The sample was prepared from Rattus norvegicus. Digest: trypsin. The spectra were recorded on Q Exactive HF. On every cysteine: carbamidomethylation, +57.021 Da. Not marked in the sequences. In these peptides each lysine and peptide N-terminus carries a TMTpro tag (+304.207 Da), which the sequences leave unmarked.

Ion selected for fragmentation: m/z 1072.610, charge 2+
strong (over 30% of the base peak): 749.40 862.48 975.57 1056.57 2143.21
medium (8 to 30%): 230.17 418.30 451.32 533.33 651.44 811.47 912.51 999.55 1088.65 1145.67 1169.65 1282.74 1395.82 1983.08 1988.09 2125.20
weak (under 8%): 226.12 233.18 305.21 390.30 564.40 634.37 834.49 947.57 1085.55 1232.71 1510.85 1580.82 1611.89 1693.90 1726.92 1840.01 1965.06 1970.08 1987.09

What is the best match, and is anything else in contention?
LDTDILLGSTCSLK
P(correct): 99%
Alternatives: n/a

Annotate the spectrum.
* 305.21 = cleaved tag
* 390.30 = a1
* 418.30 = b1
* 451.32 = y1
* 533.33 = b2
* 564.40 = y2
* 634.37 = b3
* 651.44 = y3
* 749.40 = b4
* 811.47 = y4
* 834.49 = a5
* 862.48 = b5
* 912.51 = y5
* 947.57 = a6
* 975.57 = b6
* 999.55 = y6
* 1056.57 = y7
* 1088.65 = b7
* 1145.67 = b8
* 1169.65 = y8
* 1232.71 = b9
* 1282.74 = y9
* 1395.82 = y10
* 1510.85 = y11
* 1580.82 = b12
* 1611.89 = y12
* 1693.90 = b13
* 1726.92 = y13